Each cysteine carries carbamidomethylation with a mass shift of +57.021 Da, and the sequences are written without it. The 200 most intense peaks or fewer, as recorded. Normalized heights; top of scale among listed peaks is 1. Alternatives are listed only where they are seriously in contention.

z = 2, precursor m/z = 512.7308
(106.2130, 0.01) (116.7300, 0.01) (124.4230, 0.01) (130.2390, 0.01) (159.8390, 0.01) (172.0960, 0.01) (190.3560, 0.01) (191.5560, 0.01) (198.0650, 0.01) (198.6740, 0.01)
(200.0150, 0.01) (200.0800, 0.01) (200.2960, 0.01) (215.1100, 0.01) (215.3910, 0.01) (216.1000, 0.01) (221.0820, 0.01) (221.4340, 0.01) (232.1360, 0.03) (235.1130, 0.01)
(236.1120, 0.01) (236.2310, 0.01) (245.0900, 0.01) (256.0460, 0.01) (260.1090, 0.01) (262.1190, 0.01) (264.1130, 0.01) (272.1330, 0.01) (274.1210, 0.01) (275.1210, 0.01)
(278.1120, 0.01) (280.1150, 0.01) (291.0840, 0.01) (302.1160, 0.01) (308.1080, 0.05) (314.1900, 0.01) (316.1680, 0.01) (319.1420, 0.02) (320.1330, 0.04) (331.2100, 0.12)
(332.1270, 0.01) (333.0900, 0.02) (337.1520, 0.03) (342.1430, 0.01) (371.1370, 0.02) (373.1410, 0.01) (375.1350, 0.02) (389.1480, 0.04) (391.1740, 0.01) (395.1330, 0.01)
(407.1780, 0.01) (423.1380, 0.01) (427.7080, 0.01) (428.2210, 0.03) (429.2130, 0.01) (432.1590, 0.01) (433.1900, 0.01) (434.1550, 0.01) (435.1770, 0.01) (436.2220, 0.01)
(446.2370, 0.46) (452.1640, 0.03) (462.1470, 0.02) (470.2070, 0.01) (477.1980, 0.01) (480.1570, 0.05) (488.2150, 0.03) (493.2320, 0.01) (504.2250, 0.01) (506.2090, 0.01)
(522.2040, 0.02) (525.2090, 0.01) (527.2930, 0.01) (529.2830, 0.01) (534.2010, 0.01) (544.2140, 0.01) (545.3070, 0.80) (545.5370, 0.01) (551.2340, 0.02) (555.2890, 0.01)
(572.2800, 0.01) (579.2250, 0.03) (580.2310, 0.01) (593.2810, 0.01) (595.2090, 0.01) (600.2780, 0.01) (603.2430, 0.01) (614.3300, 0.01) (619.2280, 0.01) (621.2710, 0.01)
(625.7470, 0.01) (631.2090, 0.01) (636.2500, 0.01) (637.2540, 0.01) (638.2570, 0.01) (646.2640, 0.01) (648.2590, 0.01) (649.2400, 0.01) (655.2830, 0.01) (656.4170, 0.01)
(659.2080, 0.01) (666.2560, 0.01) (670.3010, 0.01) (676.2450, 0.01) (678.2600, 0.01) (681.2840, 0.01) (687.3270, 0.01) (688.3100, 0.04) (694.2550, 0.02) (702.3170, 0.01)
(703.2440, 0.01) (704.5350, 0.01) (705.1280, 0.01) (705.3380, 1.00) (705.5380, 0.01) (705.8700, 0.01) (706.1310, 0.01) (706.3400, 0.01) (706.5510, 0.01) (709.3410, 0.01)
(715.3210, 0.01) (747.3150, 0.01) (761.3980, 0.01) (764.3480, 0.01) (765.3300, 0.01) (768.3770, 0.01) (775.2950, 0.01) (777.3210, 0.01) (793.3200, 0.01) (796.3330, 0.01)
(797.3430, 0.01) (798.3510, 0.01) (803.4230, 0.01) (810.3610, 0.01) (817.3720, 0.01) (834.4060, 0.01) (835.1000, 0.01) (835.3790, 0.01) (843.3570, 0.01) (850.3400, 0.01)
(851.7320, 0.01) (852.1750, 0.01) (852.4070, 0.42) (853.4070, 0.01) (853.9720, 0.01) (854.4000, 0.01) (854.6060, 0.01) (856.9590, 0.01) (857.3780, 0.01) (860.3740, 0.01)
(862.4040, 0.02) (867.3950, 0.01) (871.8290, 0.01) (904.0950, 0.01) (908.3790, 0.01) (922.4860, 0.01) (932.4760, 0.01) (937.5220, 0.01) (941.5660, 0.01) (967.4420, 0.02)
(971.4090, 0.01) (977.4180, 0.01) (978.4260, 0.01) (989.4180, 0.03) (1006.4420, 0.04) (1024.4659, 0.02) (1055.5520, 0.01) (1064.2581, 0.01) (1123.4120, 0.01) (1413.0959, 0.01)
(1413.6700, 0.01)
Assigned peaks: y3 +VGR = 331.2100, y4 +D = 446.2370, y5 +V = 545.3070, y6 +C = 705.3380, y7 +F = 852.4070, y8 +D = 967.4420, b4 = 480.1570, b5 +V = 579.2250, b6 +D = 694.2550, b7 +V = 793.3200, b8 +G = 850.3400, y4-17 = 429.2130, y4-17^2+ = 215.1100, y5-18 = 527.2930, y6-18 = 687.3270, y6-17 = 688.3100, y7-17 = 835.3790, b3-18 = 302.1160, b4-18 = 462.1470, b6-18 = 676.2450, a4 = 452.1640, a5 = 551.2340, a6 = 666.2560, a7 = 765.3300, internal-CV = 260.1090, internal-FC-28 = 280.1150, internal-FC = 308.1080, internal-CVD = 375.1350, internal-FCV = 407.1780, internal-DFC = 423.1380, internal-DFCV = 522.2040, b5 isotope = 580.2310, y7 isotope = 853.4070
Candidate: GDFCVDVGR
Assignment confidence: secure, 99%
Modifications: only the fixed ones; Chemical formula: C42H65N13O15S; Theoretical neutral mass: 1023.4444 Da; Intensity explained: 81%; Bonds covered: 8 of 8; From protein: Nucleoside diphosphate kinase (AM587_10009963, W2IY18); Position in protein: 105-113

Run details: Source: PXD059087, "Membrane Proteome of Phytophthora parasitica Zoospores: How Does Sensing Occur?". Source species: Phytophthora nicotianae. The peptides come from proteins digested with trypsin. The instrument was timsTOF Pro.